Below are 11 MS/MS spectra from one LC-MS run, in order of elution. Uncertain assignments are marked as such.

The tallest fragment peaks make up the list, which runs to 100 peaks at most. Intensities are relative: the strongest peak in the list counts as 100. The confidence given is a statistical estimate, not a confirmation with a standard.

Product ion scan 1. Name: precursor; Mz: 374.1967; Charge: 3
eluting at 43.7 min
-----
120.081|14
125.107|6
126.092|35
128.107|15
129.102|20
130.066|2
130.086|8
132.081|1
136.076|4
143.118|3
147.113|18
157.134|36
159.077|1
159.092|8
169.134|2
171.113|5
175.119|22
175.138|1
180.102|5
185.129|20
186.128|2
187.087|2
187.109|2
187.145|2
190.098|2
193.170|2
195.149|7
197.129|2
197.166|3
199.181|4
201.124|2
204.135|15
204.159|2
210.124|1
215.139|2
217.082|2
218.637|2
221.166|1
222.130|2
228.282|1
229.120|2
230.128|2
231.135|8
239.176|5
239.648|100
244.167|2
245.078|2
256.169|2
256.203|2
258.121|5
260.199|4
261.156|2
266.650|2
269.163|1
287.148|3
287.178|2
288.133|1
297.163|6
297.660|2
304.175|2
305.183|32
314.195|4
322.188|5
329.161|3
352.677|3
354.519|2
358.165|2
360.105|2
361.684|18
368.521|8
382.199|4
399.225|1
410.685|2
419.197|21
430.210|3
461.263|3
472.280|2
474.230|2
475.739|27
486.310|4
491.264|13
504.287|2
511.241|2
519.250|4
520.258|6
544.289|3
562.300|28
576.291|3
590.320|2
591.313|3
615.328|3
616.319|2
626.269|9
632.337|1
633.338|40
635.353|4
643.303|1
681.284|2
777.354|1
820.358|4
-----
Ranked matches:
#1 [Acetyl]-KIDEDFRR (prob. 70%)
#2 K[Acetyl]IDEDFRR (prob. 20%)
The fragments leave the site open.
Peak identities under the best match: F immonium (120.081), a1 (143.118), b1 (171.113), y1 (175.119), y3-NH3^2 (231.135), y3^2 (239.648), a2 (256.203), y4^2 (297.163), y2-NH3 (314.195), y5-H2O^2 (352.677), DED internal (360.105), y5^2 (361.684), p-NH3^3 (368.521), b3-NH3 (382.199), b3 (399.225), y6-NH3^2 (410.685), y6^2 (419.197), y3-NH3 (461.263), y7^2 (475.739), b4-NH3 (511.241), y4-NH3 (576.291), b5-NH3 (626.269), y6-NH3 (820.358)

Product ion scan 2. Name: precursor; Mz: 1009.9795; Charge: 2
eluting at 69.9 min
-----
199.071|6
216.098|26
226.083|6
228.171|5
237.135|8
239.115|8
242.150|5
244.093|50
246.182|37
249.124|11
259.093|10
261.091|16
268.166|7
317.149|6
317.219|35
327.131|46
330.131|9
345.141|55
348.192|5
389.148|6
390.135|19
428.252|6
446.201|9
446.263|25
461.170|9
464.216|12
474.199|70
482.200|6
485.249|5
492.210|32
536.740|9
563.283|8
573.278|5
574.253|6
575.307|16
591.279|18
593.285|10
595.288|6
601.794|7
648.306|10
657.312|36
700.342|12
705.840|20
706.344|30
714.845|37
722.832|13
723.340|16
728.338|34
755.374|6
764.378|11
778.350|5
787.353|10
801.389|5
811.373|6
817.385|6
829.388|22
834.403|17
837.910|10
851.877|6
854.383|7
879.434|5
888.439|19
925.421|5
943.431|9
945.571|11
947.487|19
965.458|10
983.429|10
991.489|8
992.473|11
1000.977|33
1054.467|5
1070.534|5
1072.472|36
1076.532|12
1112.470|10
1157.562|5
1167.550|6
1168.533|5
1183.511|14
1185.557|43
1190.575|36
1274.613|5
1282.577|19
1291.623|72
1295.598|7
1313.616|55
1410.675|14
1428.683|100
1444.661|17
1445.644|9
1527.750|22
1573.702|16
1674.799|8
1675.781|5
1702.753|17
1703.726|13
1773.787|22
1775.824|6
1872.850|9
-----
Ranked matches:
#1 GE[Carbamidomethyl]TFVHTNELQMEEAVK (prob. 55%)
#2 [Carbamidomethyl]-GETFVHTNELQMEEAVK (prob. 10%)
The fragments leave the site open.
Peak identities under the best match: a2 (216.098), b2-H2O (226.083), y2-H2O (228.171), VH internal (237.135), HT internal (239.115), LQ internal (242.150), b2 (244.093), y2 (246.182), TF internal (249.124), EE internal (259.093), ME internal (261.091), a3 (317.149), y3 (317.219), b3-H2O (327.131), EEA internal (330.131), b3 (345.141), TFV internal (348.192), QME internal (389.148), MEE internal (390.135), y4-H2O (428.252), y4 (446.263), MEEA internal (461.170), a4 (464.216), b4-H2O (474.199), HTNE internal (482.200), TFVH internal (485.249), b4 (492.210), b9^2 (536.740), a5 (563.283), y5 (575.307), b5 (591.279), b10^2 (593.285), b11-H2O^2 (648.306), b11^2 (657.312), a6 (700.342), y12-H2O^2 (705.840), y6 (706.344), y12^2 (714.845), b12^2 (722.832), b6 (728.338), y13-H2O^2 (755.374), y13^2 (764.378), b13-H2O^2 (778.350), b13^2 (787.353), a7 (801.389), b7-H2O (811.373), y7-NH3 (817.385), b7 (829.388), y7 (834.403), y14^2 (837.910), b14^2 (851.877), y15-H2O^2 (879.434), y15^2 (888.439), b8-H2O (925.421), b8 (943.431), y8 (947.487), p-H2O^2 (1000.977), b9-H2O (1054.467), b9 (1072.472), y9 (1076.532), a10 (1157.562), b10-H2O (1167.550), b10-NH3 (1168.533), b10 (1185.557), y10 (1190.575), y11 (1291.623), b11-H2O (1295.598), b11 (1313.616), y12-H2O (1410.675), y12 (1428.683), b12 (1444.661), y13 (1527.750), b13 (1573.702), b14 (1702.753), b15 (1773.787), b16 (1872.850)

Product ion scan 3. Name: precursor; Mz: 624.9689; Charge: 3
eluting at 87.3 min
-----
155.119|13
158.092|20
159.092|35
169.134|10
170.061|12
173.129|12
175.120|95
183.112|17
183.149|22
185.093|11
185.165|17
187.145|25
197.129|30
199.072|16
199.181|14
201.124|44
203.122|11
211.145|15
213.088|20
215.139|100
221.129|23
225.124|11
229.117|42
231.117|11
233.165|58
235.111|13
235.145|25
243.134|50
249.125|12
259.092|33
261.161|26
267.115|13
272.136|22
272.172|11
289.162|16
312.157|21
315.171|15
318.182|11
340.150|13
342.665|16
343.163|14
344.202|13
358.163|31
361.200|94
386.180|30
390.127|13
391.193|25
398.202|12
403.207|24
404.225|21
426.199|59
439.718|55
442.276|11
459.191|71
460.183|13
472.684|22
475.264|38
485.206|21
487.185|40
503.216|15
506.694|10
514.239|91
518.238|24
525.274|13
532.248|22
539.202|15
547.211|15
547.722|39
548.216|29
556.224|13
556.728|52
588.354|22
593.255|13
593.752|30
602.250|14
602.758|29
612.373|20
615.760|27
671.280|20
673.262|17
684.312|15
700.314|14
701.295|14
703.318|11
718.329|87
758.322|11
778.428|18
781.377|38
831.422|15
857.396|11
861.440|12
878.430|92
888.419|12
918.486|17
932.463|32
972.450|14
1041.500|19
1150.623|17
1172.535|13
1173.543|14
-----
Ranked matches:
#1 ELVEEVMYPPHADWR with an M+2 precursor (prob. 99%)
From protein: Fatty acyl-CoA reductase (A0A8R1WMQ3)
Protein's organism: Bombyx mori
Peak identities: y1-NH3 (158.092), W immonium (159.092), y1 (175.120), a2 (215.139), b2-H2O (225.124), b2 (243.134), VEE-H2O internal (340.150), y5^2 (342.665), VEE internal (358.163), y2 (361.200), y6^2 (391.193), y7^2 (439.718), PPHAD internal (518.238), y6 (781.377), y7 (878.430), y8 (1041.500), y9 (1172.535), y9 iso1 (1173.543)

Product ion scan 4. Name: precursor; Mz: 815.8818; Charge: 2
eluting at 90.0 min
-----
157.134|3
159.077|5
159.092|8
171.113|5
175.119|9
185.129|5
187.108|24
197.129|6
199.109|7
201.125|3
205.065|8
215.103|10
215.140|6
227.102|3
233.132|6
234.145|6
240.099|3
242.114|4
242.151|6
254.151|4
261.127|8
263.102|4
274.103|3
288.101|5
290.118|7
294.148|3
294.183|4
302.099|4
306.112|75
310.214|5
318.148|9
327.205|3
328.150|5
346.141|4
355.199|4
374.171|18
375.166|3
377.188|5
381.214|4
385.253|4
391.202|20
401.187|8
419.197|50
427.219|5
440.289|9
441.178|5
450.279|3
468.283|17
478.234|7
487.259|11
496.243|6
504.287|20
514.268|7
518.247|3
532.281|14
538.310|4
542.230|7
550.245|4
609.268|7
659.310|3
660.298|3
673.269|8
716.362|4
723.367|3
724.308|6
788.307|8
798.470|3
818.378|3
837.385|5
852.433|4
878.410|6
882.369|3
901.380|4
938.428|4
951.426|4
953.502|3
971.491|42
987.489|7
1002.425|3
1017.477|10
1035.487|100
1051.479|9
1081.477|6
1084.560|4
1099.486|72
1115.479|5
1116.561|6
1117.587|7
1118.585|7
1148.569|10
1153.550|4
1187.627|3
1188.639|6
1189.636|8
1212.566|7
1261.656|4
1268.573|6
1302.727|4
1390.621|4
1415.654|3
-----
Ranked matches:
#1 TGM[Oxidation]LLPTLDMTM[Dioxidation]MK (prob. 60%)
#2 TGM[Oxidation]LLPTLDMTMM[Dioxidation]K (prob. 30%)
The fragments leave the site open.
Peak identities under the best match: b2 (159.077), b3-CH4SO (242.114), y2-NH3 (261.127), b3-H2O (288.101), b3 (306.112), GM[Oxidation]L internal (318.148), b4-CH4SO (355.199), a4 (391.202), b4-H2O (401.187), b4 (419.197), PTLD internal (427.219), y3 (441.178), b5-CH4SO (468.283), a5 (504.287), b5-H2O (514.268), b5 (532.281), y4 (542.230), y9^2 (550.245), PTLDMT internal (659.310), y5 (673.269), y6 (788.307), y7 (901.380), y8 (1002.425), y9-H2O (1081.477), y9 (1099.486), y10 (1212.566)

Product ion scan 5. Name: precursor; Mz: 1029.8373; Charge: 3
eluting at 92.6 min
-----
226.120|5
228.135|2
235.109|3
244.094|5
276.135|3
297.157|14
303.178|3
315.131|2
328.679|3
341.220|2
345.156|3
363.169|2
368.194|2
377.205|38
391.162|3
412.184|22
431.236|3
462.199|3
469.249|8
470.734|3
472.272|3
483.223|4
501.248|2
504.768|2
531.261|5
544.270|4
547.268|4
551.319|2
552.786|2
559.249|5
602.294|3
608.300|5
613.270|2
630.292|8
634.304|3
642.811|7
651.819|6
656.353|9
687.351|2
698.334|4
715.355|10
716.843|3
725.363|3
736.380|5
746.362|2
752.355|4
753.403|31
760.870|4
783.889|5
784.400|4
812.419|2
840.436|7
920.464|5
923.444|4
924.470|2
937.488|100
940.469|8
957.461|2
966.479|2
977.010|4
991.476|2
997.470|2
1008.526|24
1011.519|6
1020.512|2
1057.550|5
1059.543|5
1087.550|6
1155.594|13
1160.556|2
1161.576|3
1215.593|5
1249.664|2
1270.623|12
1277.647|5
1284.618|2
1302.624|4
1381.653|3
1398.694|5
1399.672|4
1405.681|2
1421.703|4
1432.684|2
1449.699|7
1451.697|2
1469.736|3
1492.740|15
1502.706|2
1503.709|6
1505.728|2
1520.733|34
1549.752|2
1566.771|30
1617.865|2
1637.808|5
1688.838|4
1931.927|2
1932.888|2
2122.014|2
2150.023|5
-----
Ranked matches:
#1 QDFRPAPQFQSFAPAQDFAPSPPQQQR with an M+1 precursor (prob. 99%)
From protein: Putative cuticle protein (BmorCPR54, C0H6P6)
Protein's organism: Bombyx mori
Peak identities: PQ internal (226.120), SF internal (235.109), b2 (244.094), QF internal (276.135), APQ internal (297.157), y2 (303.178), AQD internal (315.131), y5^2 (328.679), a3 (363.169), APAQ internal (368.194), y6^2 (377.205), b3 (391.162), PAQD internal (412.184), y3 (431.236), AQDF internal (462.199), y8^2 (469.249), b8^2 (470.734), FRPA internal (472.272), PQFQ internal (501.248), y9^2 (504.768), b9^2 (544.270), b4 (547.268), PAQDF internal (559.249), b10^2 (608.300), PAQDFA internal (630.292), b11-H2O^2 (642.811), b11^2 (651.819), y5 (656.353), b6-NH3 (698.334), b6 (715.355), b12-NH3^2 (716.843), y6-NH3 (736.380), b13-NH3^2 (752.355), y6 (753.403), b13^2 (760.870), y14^2 (783.889), y7 (840.436), y8-NH3 (920.464), b8-NH3 (923.444), y8 (937.488), b8 (940.469), b17-H2O^2 (957.461), y9 (1008.526), y10 (1155.594), b10 (1215.593), y11 (1270.623), b11-H2O (1284.618), b11 (1302.624), y12-NH3 (1381.653), y12 (1398.694), a12 (1421.703), b12-NH3 (1432.684), b12 (1449.699), y13-H2O (1451.697), a13 (1492.740), b13-NH3 (1503.709), b13 (1520.733), y14-NH3 (1549.752), y14 (1566.771), y15 (1637.808), b15 (1688.838), b17 (1931.927), a19 (2122.014), b19 (2150.023)

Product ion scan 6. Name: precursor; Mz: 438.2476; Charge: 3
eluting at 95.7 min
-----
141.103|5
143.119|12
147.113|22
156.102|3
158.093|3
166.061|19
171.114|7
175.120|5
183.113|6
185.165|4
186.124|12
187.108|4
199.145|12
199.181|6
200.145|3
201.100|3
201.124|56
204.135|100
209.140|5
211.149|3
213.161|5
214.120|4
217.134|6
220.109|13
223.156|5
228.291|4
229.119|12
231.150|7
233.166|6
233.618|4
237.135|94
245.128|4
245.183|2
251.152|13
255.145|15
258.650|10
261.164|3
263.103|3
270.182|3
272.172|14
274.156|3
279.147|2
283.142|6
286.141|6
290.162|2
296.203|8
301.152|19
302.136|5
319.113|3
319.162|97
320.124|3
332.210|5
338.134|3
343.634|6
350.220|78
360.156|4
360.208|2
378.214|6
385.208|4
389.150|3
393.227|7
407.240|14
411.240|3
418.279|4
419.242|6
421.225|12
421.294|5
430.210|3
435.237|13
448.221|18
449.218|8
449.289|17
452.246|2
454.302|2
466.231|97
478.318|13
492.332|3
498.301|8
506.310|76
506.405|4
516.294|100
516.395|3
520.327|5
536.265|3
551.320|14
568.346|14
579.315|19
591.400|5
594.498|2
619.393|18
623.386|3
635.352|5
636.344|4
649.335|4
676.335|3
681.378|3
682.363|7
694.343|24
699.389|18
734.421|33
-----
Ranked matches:
#1 VHLVGIDIFN[Deamidated]GK (prob. 99%)
From protein: Eukaryotic translation initiation factor 5A (eIF5A, Q4F863)
Protein's organism: Bombyx mori
Peak identities: GI-CO internal (143.119), y1 (147.113), GI internal (171.114), LV-CO internal (185.165), y2-H2O (186.124), y2-NH3 (187.108), ID-CO internal (201.124), y2 (204.135), a2 (209.140), LV internal (213.161), HL-CO internal (223.156), ID internal (229.119), y4^2 (233.618), b2 (237.135), HL internal (251.152), FN[Deamidated] internal (263.103), LVG internal (270.182), GID internal (286.141), y5^2 (290.162), y3-H2O (301.152), y3-NH3 (302.136), y3 (319.162), FN[Deamidated]G internal (320.124), b3-H2O (332.210), b3 (350.220), VGID internal (385.208), HLVG internal (407.240), a4 (421.294), y4-H2O (448.221), b4 (449.289), y4 (466.231), a5 (478.318), b5 (506.310), y5 (579.315), a6 (591.400), b6 (619.393), y6-H2O (676.335), y6 (694.343), b7 (734.421)

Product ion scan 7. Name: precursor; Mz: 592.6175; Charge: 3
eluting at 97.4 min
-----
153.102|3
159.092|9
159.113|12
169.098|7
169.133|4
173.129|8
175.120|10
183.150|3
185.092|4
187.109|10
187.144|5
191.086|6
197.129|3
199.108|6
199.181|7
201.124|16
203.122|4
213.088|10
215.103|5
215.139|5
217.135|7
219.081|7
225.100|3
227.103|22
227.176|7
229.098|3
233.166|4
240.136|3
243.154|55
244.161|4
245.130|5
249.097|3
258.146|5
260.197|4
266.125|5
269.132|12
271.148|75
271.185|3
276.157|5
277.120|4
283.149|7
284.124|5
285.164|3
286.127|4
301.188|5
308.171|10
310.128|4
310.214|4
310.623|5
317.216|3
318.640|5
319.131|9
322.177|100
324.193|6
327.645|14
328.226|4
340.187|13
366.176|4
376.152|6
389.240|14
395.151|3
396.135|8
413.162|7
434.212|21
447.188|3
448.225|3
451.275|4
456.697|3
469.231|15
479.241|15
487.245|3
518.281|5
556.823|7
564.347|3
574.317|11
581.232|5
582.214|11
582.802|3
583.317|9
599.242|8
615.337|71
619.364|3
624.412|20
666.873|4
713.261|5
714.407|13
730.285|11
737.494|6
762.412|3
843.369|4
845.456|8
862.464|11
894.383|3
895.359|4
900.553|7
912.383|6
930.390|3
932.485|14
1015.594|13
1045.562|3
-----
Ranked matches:
#1 QHM[Oxidation]WMLSMVPELEK with an M+1 precursor (prob. 99%)
Peak identities: W immonium (159.092), b2-NH3 (249.097), y2-H2O (258.146), b2 (266.125), y2 (276.157), y5^2 (308.171), PEL-H2O internal (322.177), PEL internal (340.187), y3 (389.240), b3-H2O (395.151), b3-NH3 (396.135), b3 (413.162), b7-H2O^2 (456.697), PELE internal (469.231), y4 (518.281), b4-H2O (581.232), b4-NH3 (582.214), b4 (599.242), y5 (615.337), b5-NH3 (713.261), y6 (714.407), b5 (730.285), b6 (843.369), y7 (845.456), b7-H2O (912.383), b7 (930.390), y8 (932.485), y9 (1045.562)

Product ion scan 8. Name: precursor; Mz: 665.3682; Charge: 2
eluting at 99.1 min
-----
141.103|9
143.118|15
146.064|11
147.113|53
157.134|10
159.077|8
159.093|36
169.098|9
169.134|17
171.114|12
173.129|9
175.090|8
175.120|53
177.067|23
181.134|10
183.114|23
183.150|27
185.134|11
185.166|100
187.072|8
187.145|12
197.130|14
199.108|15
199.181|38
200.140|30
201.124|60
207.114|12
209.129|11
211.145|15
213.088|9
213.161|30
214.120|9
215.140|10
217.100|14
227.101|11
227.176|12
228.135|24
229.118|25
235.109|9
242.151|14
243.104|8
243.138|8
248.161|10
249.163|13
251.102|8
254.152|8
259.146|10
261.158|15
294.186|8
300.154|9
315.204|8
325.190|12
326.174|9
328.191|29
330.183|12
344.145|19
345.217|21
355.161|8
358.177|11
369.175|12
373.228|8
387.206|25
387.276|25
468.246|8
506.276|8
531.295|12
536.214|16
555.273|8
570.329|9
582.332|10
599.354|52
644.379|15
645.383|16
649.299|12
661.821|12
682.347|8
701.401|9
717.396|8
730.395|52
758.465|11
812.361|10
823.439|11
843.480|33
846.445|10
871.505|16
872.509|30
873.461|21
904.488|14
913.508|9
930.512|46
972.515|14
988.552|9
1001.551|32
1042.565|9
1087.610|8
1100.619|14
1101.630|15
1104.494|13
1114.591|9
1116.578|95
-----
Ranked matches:
#1 VIDASIMPDVLR with an M+1 precursor (prob. 99%)
From protein: Glucose-methanol-choline oxidoreductase N-terminal domain-containing protein (101741394, A0A8R1WLR9)
Protein's organism: Bombyx mori
Peak identities: y1 (175.120), a2 (185.166), b2 (213.161), b3 (328.191), y3 (387.276), b5-H2O (468.246), y5-NH3 (582.332), y5 (599.354), y6 (730.395), y7 (843.480), y8 (930.512), y9 (1001.551), y10 (1116.578)

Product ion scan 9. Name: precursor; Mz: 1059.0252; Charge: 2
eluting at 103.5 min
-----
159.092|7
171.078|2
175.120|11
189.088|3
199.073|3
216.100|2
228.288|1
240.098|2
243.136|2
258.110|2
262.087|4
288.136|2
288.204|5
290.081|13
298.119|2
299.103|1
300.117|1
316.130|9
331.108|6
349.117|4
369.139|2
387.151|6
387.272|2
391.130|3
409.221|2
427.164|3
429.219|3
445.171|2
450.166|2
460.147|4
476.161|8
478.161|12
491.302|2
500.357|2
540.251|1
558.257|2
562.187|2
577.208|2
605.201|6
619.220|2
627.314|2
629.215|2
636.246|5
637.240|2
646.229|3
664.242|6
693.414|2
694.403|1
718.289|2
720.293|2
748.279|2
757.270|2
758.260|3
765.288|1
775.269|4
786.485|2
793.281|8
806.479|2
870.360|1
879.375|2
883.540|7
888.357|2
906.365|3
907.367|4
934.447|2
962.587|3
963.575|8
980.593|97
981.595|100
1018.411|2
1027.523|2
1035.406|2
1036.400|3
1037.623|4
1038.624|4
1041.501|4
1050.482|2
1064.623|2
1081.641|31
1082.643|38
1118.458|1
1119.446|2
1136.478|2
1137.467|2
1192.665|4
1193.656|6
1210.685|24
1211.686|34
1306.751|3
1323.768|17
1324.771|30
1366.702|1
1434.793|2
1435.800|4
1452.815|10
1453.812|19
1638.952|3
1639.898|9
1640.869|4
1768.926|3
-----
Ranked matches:
#1 STC[Carbamidomethyl]EWELETPPGTQLVLR with an M+1 precursor (prob. 99%)
From protein: Cubilin (A0A8R2R269)
Protein's organism: Bombyx mori
Peak identities: W immonium (159.092), b2-H2O (171.078), y1 (175.120), b2 (189.088), EL internal (243.136), TC[Carbamidomethyl] internal (262.087), EW-CO internal (288.136), y2 (288.204), C[Carbamidomethyl]E internal (290.081), EW-H2O internal (298.119), EW internal (316.130), b3-H2O (331.108), b3 (349.117), y3 (387.272), TC[Carbamidomethyl]E internal (391.130), EWE-H2O internal (427.164), EWE internal (445.171), a4 (450.166), b4-H2O (460.147), C[Carbamidomethyl]EW internal (476.161), b4 (478.161), y4 (500.357), EWEL internal (558.257), TC[Carbamidomethyl]EW internal (577.208), C[Carbamidomethyl]EWE internal (605.201), a5 (636.246), b5-H2O (646.229), b5 (664.242), a6 (765.288), b6-H2O (775.269), y7 (786.485), b6 (793.281), y8 (883.540), b7-H2O (888.357), b7 (906.365), b7 iso1 (907.367), y9-H2O (962.587), y9-NH3 (963.575), y9 (980.593), y9 iso1 (981.595), b8 (1035.406), y10-NH3 (1064.623), y10 (1081.641), y10 iso1 (1082.643), b9-H2O (1118.458), y11-H2O (1192.665), y11-NH3 (1193.656), y11 (1210.685), y11 iso1 (1211.686), y12-NH3 (1306.751), y12 (1323.768), y12 iso1 (1324.771), y13-H2O (1434.793), y13-H2O iso1 (1435.800), y13 (1452.815), y13 iso1 (1453.812)

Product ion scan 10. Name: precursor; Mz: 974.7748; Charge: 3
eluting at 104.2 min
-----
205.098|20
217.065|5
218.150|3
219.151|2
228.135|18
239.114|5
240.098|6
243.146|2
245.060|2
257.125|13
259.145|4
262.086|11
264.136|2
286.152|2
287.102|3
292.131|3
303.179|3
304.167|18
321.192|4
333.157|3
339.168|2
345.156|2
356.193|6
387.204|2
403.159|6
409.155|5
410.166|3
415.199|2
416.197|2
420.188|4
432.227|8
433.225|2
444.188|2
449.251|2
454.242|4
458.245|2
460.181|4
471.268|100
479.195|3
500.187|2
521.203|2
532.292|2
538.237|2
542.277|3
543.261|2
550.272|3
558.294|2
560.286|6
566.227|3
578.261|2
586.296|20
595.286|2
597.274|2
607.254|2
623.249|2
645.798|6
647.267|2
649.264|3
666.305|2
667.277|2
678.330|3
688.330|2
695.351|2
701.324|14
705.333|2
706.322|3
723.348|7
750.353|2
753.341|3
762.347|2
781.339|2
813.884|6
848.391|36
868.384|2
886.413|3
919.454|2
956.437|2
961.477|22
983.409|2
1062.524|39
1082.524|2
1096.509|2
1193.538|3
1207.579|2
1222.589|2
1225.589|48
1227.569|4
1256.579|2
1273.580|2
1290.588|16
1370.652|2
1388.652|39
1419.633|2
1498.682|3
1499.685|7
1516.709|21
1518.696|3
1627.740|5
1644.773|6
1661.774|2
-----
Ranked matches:
#1 M[Oxidation]NFSSFMEGLVNKEPPLDDNEYEAK with an M+2 precursor (prob. 90%)
From protein: GB1/RHD3-type G domain-containing protein (101737960, A0A8R2ANI8)
Protein's organism: Bombyx mori
Peak identities: y2 (218.150), b2-NH3 (245.060), b2 (262.086), b3-CH4SO (345.156), b3 (409.155), y10^2 (597.274), y11^2 (645.798), y6 (753.341), y10 (1193.538), y22^2 (1256.579), y11 (1290.588), y12 (1419.633), y14 (1661.774)

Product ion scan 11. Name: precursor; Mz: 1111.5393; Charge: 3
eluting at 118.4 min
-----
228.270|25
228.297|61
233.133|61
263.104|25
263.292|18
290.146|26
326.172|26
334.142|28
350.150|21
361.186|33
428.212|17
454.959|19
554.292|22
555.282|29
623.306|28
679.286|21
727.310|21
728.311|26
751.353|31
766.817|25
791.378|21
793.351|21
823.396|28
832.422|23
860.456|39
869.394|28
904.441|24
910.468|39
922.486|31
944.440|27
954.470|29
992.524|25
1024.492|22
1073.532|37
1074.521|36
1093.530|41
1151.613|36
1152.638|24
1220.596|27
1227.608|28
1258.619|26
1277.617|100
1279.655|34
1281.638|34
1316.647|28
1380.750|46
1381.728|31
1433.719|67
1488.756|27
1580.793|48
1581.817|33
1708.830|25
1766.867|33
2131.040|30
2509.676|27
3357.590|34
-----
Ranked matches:
#1 AFMEALQAGADISM[Oxidation]IGQFGVGFYSSYLVADR with an M+2 precursor (prob. 90%)
Peak identities: y2 (290.146), b3 (350.150), y3 (361.186), b7 (791.378), y8 (910.468), y9 (1073.532), y10 (1220.596), y11 (1277.617), y13 (1433.719), y14 (1580.793), y15 (1708.830)

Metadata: The origin of the sample is Bombyx mori. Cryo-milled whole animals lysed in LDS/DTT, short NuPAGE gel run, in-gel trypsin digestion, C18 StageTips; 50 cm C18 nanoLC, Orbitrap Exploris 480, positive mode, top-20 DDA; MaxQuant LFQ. Sample conditions: material: whole animal; time: pupa, day 3 post-pupation; stage: pupa. The digesting enzyme was trypsin. MS instrument: Orbitrap Exploris 480 | fragmentation: HCD.